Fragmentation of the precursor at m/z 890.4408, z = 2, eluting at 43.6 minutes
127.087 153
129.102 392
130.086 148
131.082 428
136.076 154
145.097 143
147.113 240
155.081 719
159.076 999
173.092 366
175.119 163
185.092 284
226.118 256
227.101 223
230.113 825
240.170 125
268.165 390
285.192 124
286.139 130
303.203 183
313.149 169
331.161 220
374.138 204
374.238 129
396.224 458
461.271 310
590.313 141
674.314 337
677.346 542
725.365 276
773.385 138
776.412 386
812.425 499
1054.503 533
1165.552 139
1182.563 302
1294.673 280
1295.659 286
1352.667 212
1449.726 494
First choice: SAATPGLQYDVSESAGVK (prob. 0.99)
Modifications: none | Elemental formula: C76H122N20O29 | Calculated mass: 1778.8687 Da | Share of listed intensity explained: 78% | Backbone bonds with an ion: 13 of 17 | Observed mass: 1778.867 Da
Peaks accounted for: {"127.09": "internal PG-28", "129.10": "y1-18", "130.09": "y1-17", "131.08": "a2", "136.08": "Imm-Y", "145.10": "internal AT-28", "147.11": "y1", "155.08": "internal PG", "159.08": "b2", "173.09": "internal AT", "230.11": "b3", "268.17": "internal PGL", "285.19": "y3-18", "303.20": "y3", "313.15": "b4-18", "331.16": "b4", "374.24": "y4", "396.22": "internal PGLQ", "461.27": "y5", "590.31": "y6", "674.31": "internal PGLQYD", "677.35": "y7", "725.37": "y14^2", "776.41": "y8", "1054.50": "y10", "1182.56": "y11", "1352.67": "y13", "1449.73": "y14"}

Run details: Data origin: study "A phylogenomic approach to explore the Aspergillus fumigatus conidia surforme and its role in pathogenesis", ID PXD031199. The sample: material: conidial surface peptides (trypsin shaving); medium: potato dextrose agar. Protease for the digest: trypsin. Instrument used: Q Exactive HF.